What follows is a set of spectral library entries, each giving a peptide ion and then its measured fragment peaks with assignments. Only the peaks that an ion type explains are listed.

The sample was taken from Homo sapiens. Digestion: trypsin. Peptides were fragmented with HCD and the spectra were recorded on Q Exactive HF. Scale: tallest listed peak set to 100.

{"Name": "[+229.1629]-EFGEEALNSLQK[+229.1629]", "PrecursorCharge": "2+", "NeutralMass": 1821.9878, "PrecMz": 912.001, "peaks": [[120.081, 8, "immonium F"], [230.170, 100, "cleaved tag"], [331.218, 15, "a1"], [359.212, 24, "b1"], [376.276, 39, "y1"], [504.334, 12, "y2"], [506.282, 4, "b2"], [563.303, 4, "b3"], [617.419, 4, "y3"], [664.350, 4, "a4"], [692.343, 9, "b4"], [793.394, 4, "a5"], [818.492, 5, "y5"], [821.388, 11, "b5"], [892.425, 11, "b6"], [1005.509, 4, "b7"], [1119.553, 4, "b8"]]}
Reliability: 99%

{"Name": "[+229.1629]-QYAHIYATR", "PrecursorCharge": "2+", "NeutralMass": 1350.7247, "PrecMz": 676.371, "peaks": [[110.072, 57, "immonium H"], [112.087, 10, "immonium R-NH3"], [136.076, 6, "immonium Y"], [158.092, 12, "y1-NH3"], [175.119, 31, "y1"], [230.170, 100, "cleaved tag"], [259.140, 6, "y2-NH3"], [276.167, 6, "y2"], [322.187, 5, "int(AHI)"], [330.234, 11, "a1"], [358.228, 22, "b1"], [365.198, 23, "b4^2"], [372.166, 8, "int(YAH)"], [485.251, 6, "int(YAHI)"], [493.297, 5, "a2"], [510.267, 7, "y4"], [521.291, 14, "b2"], [592.329, 42, "b3"], [701.395, 10, "a4"], [729.388, 26, "b4"], [760.408, 5, "y6"], [831.445, 7, "y7"], [842.472, 5, "b5"], [994.511, 7, "y8"]]}
Reliability: 99%

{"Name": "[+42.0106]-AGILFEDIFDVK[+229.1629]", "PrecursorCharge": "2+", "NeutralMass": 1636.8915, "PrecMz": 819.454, "peaks": [[114.055, 3, "b1"], [120.081, 18, "immonium F"], [143.118, 17, "int(GI-CO)"], [171.076, 6, "b2"], [171.113, 2, "int(GI)"], [199.181, 2, "int(IL-CO)"], [201.123, 5, "int(DI-CO)"], [227.066, 1, "int(ED-H2O)"], [227.175, 3, "int(IL)"], [229.118, 3, "int(DI)"], [230.170, 22, "cleaved tag"], [233.165, 16, "int(LF-CO)"], [245.077, 4, "int(ED)"], [249.123, 4, "int(FE-CO)"], [256.165, 58, "a3"], [261.160, 11, "int(LF)"], [263.103, 2, "int(FD)"], [277.118, 7, "int(FE)"], [284.160, 100, "b3"], [284.197, 3, "int(GIL)"], [358.161, 2, "int(EDI)"], [359.249, 1, "y1-NH3"], [374.134, 1, "int(FED-H2O)"], [376.187, 2, "int(DIF)"], [376.276, 52, "y1"], [390.202, 2, "int(LFE)"], [392.145, 14, "int(FED)"], [397.245, 28, "b4"], [475.344, 57, "y2"], [505.229, 8, "int(LFED)"], [544.313, 2, "b5"], [590.371, 22, "y3"], [719.429, 1, "y4-H2O"], [737.440, 28, "y4"], [850.524, 9, "y5"], [965.551, 7, "y6"], [1076.583, 2, "y7-H2O"], [1094.593, 5, "y7"], [1241.662, 3, "y8"]]}
Reliability: 99%

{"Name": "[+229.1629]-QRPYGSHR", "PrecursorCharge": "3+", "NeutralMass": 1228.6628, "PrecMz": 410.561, "peaks": [[110.072, 100, "immonium H"], [112.087, 24, "immonium R-NH3"], [136.076, 7, "immonium Y"], [157.108, 7, "y1-H2O"], [158.092, 23, "y1-NH3"], [175.119, 86, "y1"], [197.103, 4, "int(SH-CO)"], [225.098, 6, "int(SH)"], [230.170, 22, "cleaved tag"], [257.668, 10, "b2^2"], [282.120, 4, "int(GSH)"], [295.151, 7, "y2-NH3"], [297.682, 9, "b3-NH3^2"], [312.178, 6, "y2"], [330.234, 11, "a1"], [358.229, 34, "b1"], [399.210, 8, "y3"], [416.237, 6, "b5^2"], [439.205, 7, "y4-NH3"], [450.748, 6, "b6-H2O^2"], [456.231, 38, "y4"], [459.753, 10, "b6^2"], [497.303, 62, "b2-NH3"], [602.267, 4, "y5-NH3"], [619.294, 24, "y5"], [698.336, 6, "y6-H2O"], [699.318, 4, "y6-NH3"], [716.347, 36, "y6"], [757.419, 5, "b4-NH3"], [814.440, 4, "b5-NH3"], [855.423, 4, "y7-NH3"], [890.503, 9, "a6"], [918.500, 5, "b6"]]}
Reliability: 99%

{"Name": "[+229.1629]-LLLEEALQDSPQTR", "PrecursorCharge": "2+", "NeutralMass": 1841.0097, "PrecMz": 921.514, "peaks": [[158.092, 5, "y1-NH3"], [175.119, 18, "y1"], [226.119, 11, "int(PQ)"], [230.170, 100, "cleaved tag"], [315.259, 29, "a1"], [327.166, 5, "int(PQT)"], [343.254, 51, "b1"], [428.344, 7, "a2"], [456.338, 39, "b2"], [484.252, 10, "y4-NH3"], [501.278, 10, "y4"], [541.428, 4, "a3"], [569.423, 16, "b3"], [570.299, 6, "y5-H2O"], [571.284, 4, "y5-NH3"], [588.310, 78, "y5"], [698.465, 21, "b4"], [703.338, 4, "y6"], [799.513, 4, "a5"], [827.508, 21, "b5"], [898.545, 24, "b6"], [1011.628, 8, "b7"], [1015.517, 11, "y9"], [1144.559, 6, "y10"], [1254.715, 7, "b9"], [1273.603, 9, "y11"], [1386.687, 9, "y12"], [1499.771, 9, "y13"]]}
Reliability: 99%